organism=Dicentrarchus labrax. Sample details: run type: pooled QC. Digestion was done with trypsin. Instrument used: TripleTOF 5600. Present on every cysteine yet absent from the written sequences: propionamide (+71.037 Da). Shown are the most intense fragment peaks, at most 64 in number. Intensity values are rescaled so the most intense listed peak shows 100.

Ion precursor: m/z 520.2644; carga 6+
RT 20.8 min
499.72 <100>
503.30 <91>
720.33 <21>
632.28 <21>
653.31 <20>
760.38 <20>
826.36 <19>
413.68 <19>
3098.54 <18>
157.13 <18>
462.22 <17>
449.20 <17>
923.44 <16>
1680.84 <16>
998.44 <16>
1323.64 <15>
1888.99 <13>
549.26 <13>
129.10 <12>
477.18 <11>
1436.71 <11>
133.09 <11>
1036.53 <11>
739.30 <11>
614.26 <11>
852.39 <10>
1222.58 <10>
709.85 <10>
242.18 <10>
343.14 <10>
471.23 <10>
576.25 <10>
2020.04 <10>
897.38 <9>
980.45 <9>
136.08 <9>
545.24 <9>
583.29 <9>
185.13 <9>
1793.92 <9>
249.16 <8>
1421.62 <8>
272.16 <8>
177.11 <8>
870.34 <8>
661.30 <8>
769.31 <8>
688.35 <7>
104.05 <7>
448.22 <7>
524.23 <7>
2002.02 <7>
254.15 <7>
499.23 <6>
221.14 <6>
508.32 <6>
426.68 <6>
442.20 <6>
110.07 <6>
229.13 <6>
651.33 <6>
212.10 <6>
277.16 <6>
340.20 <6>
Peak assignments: y4 at 545.24 | y5 at 632.28 | y7 at 826.36 | y7^2 at 413.68 | y8 at 897.38 | y8^2 at 449.20 | y9 at 998.44 | y9^2 at 499.72 | y10^2 at 549.26 | y13^2 at 720.33 | y15 at 1680.84 | y16 at 1793.92 | y18^3 at 651.33 | b2 at 185.13 | b3 at 272.16 | b6 at 661.30 | b7 at 760.38 | b8 at 923.44 | b8^2 at 462.22 | b9 at 1036.53 | b10^2 at 583.29 | b11 at 1222.58 | b12 at 1323.64 | b13 at 1436.71 | b17 at 1888.99 | b18 at 2020.04 | y1-H2O at 129.10 | y5-H2O at 614.26 | y9-H2O at 980.45 | y13-H2O at 1421.62 | b3-H2O at 254.15 | b12-H2O^2 at 653.31 | b13-H2O^2 at 709.85 | b18-H2O at 2002.02 | a2 at 157.13 | internal-PN at 212.10 | internal-LK at 242.18 | internal-KPN at 340.20 | imm M at 104.05 | imm H at 110.07 | imm Y at 136.08
Candidate sequences:
1. ALSDHHVYLEGTLLKPNMVTAGHSCSHK (0.99)
Molecular formula: C135H214N40O41S2 | Error: +3.1 ppm | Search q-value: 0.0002